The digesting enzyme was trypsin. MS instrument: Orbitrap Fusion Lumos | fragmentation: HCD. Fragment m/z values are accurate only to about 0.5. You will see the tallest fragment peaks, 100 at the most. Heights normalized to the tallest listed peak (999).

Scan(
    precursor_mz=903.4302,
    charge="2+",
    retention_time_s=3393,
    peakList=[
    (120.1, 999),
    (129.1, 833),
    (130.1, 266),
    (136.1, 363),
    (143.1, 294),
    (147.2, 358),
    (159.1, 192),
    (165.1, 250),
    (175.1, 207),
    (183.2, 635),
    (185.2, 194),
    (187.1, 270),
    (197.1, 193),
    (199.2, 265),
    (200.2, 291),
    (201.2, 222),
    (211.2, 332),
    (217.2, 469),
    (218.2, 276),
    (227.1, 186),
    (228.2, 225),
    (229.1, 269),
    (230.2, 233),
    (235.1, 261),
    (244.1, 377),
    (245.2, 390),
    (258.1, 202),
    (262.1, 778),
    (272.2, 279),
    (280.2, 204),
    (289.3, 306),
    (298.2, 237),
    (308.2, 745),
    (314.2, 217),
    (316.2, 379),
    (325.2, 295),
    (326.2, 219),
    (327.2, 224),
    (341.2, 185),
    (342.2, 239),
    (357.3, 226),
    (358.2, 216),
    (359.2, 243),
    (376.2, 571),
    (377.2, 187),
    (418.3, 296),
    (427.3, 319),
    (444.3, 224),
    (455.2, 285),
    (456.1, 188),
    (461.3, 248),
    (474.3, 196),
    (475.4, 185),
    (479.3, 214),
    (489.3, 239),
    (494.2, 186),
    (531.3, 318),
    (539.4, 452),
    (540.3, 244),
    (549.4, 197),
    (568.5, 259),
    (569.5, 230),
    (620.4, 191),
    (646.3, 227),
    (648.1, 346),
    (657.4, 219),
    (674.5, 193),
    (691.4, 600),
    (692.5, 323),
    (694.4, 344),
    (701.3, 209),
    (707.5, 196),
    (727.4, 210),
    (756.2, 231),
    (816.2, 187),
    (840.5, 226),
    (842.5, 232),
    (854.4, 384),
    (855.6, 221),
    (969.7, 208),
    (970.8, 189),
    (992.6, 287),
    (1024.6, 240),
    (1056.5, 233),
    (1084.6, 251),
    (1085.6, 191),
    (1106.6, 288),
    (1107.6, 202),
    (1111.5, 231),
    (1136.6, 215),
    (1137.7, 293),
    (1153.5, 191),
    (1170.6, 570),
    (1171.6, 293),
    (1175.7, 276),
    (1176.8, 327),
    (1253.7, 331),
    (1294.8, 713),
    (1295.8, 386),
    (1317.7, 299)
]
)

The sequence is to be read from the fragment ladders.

The precursor has m/z 903.4302 and charge 2+, which gives a neutral mass of 1804.846 Da.

Reading the y ions from the C-terminus, with water plus a proton (19.018) as the start:
y1 147.2: +128.2 = K/Q
y2 218.2: +71.0 = A
y3 289.3: +71.1 = A
y4 418.3: +129.0 = E
y5 531.3: +113.0 = L/I
y6 694.4: +163.1 = Y
y 1056.5: +362.1 = a gap of unknown composition
y 1170.6: +114.1 = N
y 1317.7: +147.1 = F
MH+ - last y ion: 488.2 = a gap of unknown composition

Reading from the N-terminal end, the b series starts at a proton (1.007):
b2 262.1: +261.1 = a gap consistent with C(+57.02) + T, or F + N, or M(+15.99) + N
b3 376.2: +114.1 = N
b4 489.3: +113.1 = L/I

These steps get as far as [261.1 Da]NLFN[362.1 Da]YLEAA(K/Q), leaving the gaps open. Each L may be isoleucine.

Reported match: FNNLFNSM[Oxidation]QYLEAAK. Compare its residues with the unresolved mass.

261.1 Da is FN, whose residues add up to 261.111.
362.1 Da is SM[Oxidation]Q, whose residues add up to 362.126.
Whole peptide: calculated 1804.845 Da, measured 1804.846.

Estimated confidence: near certain, 99%
Fragment annotation: 147.2: y1, 218.2: y2, 289.3: y3, 418.3: y4, 531.3: y5, 694.4: y6, 1056.5: y9, 1170.6: y10, 1317.7: y11, 262.1: b2, 376.2: b3, 489.3: b4, 129.1: y1-H2O, 200.2: y2-H2O, 272.2: y3-NH3, 1153.5: y10-NH3, 244.1: b2-H2O, 245.2: b2-NH3, 359.2: b3-NH3, 461.3: a4, 136.1: Imm-Y, 377.2: b3 isotope, 1171.6: y10 isotope